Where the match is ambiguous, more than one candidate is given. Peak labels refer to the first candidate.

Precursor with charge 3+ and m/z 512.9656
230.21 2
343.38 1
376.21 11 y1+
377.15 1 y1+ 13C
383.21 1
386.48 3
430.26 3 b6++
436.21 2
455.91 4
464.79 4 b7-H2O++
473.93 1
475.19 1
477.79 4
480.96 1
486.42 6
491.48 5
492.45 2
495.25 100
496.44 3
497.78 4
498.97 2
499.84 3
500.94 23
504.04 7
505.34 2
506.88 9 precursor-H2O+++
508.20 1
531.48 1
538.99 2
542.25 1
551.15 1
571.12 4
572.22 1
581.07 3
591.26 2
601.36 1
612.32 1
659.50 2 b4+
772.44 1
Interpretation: (tmt)-LNMALSSSQK(tmt), highly likely, 90%
PTMs: a TMT 6/10/11-plex tag on the N-terminus and a TMT 6/10/11-plex tag on K10 | Elemental formula: C60[13C]8H119N15[15N]2O20S | Calculated mass: 1535.8747 Da | Mass error: +0.2 ppm | Matched intensity: 13% | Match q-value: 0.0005 | Protein: Golgb1 protein (Golgb1, B2RWW2) | Position in protein: 2625-2634 | Taxon: Mus musculus | Neutral mass: 1535.875 Da | Order taken from the database: L1-A4, L5-S6, S7-Q9

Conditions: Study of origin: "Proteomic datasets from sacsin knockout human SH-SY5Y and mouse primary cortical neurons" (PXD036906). The sample material stems from Mus musculus. The digestion used trypsin. Fragmentation technique: CID. Fragment masses are of low resolution, good to about 0.5 m/z.